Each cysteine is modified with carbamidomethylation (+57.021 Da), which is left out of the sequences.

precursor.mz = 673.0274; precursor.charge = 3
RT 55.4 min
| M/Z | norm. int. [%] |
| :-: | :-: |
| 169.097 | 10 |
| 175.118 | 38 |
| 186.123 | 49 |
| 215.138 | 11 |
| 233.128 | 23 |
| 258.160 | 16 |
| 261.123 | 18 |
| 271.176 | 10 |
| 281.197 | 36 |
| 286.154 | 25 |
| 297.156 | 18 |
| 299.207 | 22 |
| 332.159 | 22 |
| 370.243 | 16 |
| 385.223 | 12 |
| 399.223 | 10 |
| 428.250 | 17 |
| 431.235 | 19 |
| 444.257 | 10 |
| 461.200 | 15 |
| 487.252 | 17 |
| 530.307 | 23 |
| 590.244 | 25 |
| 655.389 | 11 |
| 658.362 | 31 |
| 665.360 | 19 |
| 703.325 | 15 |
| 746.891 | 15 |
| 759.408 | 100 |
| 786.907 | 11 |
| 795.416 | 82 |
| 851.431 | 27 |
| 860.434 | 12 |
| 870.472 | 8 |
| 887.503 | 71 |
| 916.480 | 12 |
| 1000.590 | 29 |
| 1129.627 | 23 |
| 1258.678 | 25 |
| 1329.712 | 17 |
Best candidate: GKLEPYAEEIKTQVQQR 0.99
Elemental formula: C88H145N25O29
Error: -1.8 ppm
Share of listed intensity explained: 86%
Cleavages seen: 14 of 16
Measured neutral mass: 2016.060 Da
What each peak is:
759.408	b7+
795.416	y13++
887.503	y7+
186.123	b2+
175.118	y1+
281.197	b3-H2O+
658.362	y5+
1000.590	y8+
851.431	y14-NH3++
286.154	y2-NH3+
590.244	int(PYAEE)
1258.678	b11+
530.307	y4+
233.128	int(PY-CO)
1129.627	y9+
332.159	int(PYA)
299.207	b3+
665.360	y11++
431.235	y3+
261.123	int(PY)
1329.712	y11+
428.250	b4+
746.891	y12++
461.200	int(EPYA)
703.325	int(PYAEEI)
916.480	y15++
786.907	y13-NH3++
169.097	b2-NH3+
444.257	y7++
870.472	y7-NH3+

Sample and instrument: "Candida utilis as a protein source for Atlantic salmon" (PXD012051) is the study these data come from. Species of origin: Salmo salar. Sample conditions: material: blood plasma. Digestion: trypsin. The instrument was Q Exactive.